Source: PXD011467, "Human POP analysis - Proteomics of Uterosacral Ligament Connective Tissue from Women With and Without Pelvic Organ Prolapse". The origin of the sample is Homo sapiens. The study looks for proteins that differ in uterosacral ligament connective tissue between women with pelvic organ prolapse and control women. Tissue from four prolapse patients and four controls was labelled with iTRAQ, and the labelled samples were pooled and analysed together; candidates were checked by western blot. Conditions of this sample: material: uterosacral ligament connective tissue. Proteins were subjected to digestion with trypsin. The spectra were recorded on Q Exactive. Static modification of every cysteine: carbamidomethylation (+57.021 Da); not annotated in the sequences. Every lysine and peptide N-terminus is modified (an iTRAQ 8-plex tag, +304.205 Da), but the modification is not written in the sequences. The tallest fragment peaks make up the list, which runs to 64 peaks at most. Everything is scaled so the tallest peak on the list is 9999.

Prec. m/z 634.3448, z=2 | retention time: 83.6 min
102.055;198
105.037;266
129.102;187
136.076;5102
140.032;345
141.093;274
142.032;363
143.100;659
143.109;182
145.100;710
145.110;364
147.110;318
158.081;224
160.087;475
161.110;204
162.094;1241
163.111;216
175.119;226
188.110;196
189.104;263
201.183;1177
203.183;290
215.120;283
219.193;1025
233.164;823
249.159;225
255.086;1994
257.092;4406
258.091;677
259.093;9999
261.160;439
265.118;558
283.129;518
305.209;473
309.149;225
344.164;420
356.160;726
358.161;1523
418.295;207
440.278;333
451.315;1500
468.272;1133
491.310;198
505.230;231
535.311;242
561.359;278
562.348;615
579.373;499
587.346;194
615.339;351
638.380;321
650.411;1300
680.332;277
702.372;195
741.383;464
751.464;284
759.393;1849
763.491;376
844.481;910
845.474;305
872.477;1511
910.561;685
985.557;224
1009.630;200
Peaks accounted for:
y2	283.129
b1	468.272
b2	615.339
b3	702.372
b4	759.393
b5	872.477
b6	985.557
y1-H2O	102.055
y2-H2O	265.118
b4-H2O	741.383
a1	440.278
a2	587.346
a5	844.481
imm. Y	136.076
tag ion	305.209
Proposed peptide: YFSGLIYT
Conf.: 0.98
PTMs: only the fixed ones
Formula: C55[13C]7H90N11[15N]O16
Theoretical neutral mass: 1266.6803 Da
Matched intensity: 27%
Protein: Myosin-11 (MYH11, P35749)
Position in protein: 109-116
Taxon: Homo sapiens
Cleavage: one end was not made by the enzyme
Order taken from the database: Y7-T8